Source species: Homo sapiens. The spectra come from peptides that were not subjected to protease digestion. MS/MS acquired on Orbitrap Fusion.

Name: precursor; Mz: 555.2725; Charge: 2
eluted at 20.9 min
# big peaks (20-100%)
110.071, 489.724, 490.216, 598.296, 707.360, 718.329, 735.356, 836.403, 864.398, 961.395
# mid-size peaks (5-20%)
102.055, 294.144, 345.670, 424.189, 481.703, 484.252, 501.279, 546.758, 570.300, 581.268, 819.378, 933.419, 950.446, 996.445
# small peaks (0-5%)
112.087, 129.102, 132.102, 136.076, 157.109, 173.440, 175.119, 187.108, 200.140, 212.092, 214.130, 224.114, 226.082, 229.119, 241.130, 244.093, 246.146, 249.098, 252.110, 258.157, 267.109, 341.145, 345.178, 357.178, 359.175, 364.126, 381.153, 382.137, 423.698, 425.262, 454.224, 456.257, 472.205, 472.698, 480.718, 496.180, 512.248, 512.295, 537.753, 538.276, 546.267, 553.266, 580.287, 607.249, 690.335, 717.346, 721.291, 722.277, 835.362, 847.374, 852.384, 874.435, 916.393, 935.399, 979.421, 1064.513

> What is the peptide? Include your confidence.
RTPENHENL
Probability correct: 0.99
Could also be: n/a

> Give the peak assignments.
132.10 → y1
246.15 → y2
512.25 → y4
852.38 → y7
258.16 → b2
484.25 → b4
598.30 → b5
735.36 → b6
864.40 → b7
489.72 → b8(2+)
229.12 → y2-NH3
357.18 → y3-H2O
835.36 → y7-NH3
241.13 → b2-NH3
580.29 → b5-H2O
581.27 → b5-NH3
717.35 → b6-H2O
718.33 → b6-NH3
359.18 → b6-H2O(2+)
847.37 → b7-NH3
423.70 → b7-H2O(2+)
424.19 → b7-NH3(2+)
480.72 → b8-H2O(2+)
456.26 → a4
570.30 → a5
707.36 → a6
836.40 → a7
546.27 → prec-H2O(2+)
546.76 → prec-NH3(2+)
224.11 → int NH-CO
226.08 → int EN-H2O
244.09 → int EN
249.10 → int HE-H2O
252.11 → int NH
267.11 → int HE
341.15 → int PEN
381.15 → int ENH
607.25 → int PENHE
721.29 → int PENHEN
102.06 → E immonium
110.07 → H immonium
112.09 → R-NH3 immonium